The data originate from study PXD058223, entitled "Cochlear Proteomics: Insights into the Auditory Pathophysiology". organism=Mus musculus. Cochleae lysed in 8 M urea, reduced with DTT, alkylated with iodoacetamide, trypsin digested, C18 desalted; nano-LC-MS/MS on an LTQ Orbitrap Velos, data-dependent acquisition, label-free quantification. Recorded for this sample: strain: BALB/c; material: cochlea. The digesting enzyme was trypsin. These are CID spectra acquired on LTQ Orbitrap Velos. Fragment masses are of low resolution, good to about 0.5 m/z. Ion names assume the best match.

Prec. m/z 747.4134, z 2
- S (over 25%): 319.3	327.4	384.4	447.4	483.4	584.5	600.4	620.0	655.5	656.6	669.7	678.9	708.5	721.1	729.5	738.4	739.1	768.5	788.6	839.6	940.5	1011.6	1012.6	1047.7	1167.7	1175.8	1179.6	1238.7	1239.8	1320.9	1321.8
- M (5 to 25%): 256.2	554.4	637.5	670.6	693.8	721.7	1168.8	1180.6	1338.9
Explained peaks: 319.3: y2 +YH | 447.4: y3 +K | 584.5: y4 +H | 768.5: y6 +LA | 839.6: y7 +A | 940.5: y8 +T | 1011.6: y9 +A | 1167.7: y11 +GV | 1238.7: y12 +A | 620.0: y12²⁺ | 669.7: y13²⁺ +V | 256.2: b2 +(cam)-VV | 327.4: b3 +A | 384.4: b4 +G | 483.4: b5 +V | 554.4: b6 +A | 1047.7: b11 | 1175.8: b12 +K | 1338.9: b13 +Y | 708.5: b8-H2O | 1320.9: b13-H2O | 637.5: b7-H2O or y5-H2O | 655.5: b7 or y5 | 738.4: p-H2O²⁺ | 1012.6: y9 iso1 | 1168.8: y11 iso1 | 1239.8: y12 iso1 | 1321.8: b13-H2O iso1
Candidate: (cam)-VVAGVATALAHKYH
How sure: 70%
Other contenders: other 30%